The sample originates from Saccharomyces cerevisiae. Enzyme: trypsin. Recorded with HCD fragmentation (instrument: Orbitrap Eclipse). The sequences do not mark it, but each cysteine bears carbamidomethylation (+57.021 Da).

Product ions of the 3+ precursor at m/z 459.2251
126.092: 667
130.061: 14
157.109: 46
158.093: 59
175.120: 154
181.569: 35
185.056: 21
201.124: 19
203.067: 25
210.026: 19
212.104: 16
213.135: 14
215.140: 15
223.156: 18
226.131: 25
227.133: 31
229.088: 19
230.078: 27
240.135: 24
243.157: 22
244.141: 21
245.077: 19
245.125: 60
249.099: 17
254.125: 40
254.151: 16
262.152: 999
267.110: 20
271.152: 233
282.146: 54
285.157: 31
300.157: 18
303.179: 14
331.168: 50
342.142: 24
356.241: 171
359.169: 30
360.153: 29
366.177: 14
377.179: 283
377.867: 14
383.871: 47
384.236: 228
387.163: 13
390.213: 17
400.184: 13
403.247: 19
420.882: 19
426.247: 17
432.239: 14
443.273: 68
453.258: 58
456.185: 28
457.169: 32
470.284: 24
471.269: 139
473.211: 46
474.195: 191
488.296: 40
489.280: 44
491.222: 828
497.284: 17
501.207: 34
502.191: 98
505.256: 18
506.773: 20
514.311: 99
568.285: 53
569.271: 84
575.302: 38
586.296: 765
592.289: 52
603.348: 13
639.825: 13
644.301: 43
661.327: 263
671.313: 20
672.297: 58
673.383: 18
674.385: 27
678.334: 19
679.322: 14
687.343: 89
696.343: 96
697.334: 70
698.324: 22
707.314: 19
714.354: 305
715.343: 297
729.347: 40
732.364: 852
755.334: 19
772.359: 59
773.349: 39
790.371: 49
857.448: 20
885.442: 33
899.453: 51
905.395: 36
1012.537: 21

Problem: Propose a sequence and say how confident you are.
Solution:
1) RNLSDEK[+42.0106]NDSR | very high

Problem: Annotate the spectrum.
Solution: Imm-K(ac)-NH3 at 126.092; y1-H2O at 157.109; y1-NH3 at 158.093; y1 at 175.120; int(SD-H2O) at 185.056; int(LS) at 201.124; int(SD) at 203.067; b4-H2O²⁺ at 227.133; int(ND) at 230.078; a2 at 243.157; y2-H2O at 244.141; int(DE) at 245.077; y2-NH3 at 245.125; b2-NH3 at 254.125; y2 at 262.152; b2 at 271.152; int(EK[+42.0106]-H2O) at 282.146; int(K[+42.0106]N) at 285.157; int(EK[+42.0106]) at 300.157; y5²⁺ at 331.168; a3 at 356.241; y3-H2O at 359.169; y3-NH3 at 360.153; y3 at 377.179; b3 at 384.236; int(K[+42.0106]ND) at 400.184; a4 at 443.273; b4-H2O at 453.258; b4 at 471.269; y4-H2O at 473.211; y4-NH3 at 474.195; y4 at 491.222; b5-H2O at 568.285; b5-NH3 at 569.271; b5 at 586.296; y5-NH3 at 644.301; y5 at 661.327; a6 at 687.343; b6-H2O at 697.334; b6 at 715.343; y6-H2O at 772.359; y6-NH3 at 773.349; y6 at 790.371; a7 at 857.448; b7 at 885.442; y7 at 905.395

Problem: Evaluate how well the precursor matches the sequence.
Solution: m/z (calc) = 459.2235; error = +3.4 ppm.